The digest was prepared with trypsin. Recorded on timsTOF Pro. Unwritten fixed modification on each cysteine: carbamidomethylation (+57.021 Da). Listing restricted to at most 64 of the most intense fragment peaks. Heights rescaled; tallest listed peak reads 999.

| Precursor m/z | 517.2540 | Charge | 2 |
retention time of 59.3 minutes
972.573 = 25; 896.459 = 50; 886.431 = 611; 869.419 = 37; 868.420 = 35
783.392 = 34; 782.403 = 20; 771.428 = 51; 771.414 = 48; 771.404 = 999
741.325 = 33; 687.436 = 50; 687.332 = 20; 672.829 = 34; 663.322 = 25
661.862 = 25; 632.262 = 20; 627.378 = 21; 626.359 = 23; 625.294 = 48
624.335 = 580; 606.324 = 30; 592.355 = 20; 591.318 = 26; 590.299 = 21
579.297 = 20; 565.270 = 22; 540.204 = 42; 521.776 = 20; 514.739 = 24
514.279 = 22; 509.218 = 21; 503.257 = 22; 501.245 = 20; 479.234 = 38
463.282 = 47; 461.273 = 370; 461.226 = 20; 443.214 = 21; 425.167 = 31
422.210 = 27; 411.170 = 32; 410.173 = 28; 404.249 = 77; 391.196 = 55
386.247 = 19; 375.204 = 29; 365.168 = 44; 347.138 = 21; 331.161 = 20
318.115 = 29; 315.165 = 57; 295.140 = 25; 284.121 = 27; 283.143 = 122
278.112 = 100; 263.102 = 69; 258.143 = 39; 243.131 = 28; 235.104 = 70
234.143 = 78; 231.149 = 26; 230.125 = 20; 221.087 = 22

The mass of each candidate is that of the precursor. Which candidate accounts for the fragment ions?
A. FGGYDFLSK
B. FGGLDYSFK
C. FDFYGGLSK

(C)
Matches among the b and y ions: 3 for A, 2 for B and 8 for C.

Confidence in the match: near certain
Fragment ions: y2+ = 234.143, internal GLS = 258.143, b2+ = 263.102, internal YGG = 278.112, internal GGLS = 315.165, internal YGGL = 391.196, y4+ = 404.249, b3+ = 410.173, y5+ = 461.273, y6-H2O+ = 606.324, y6+ = 624.335, y7+ = 771.404, y8-H2O+ = 868.420, y8-H2O+ 13C = 869.419, y8+ = 886.431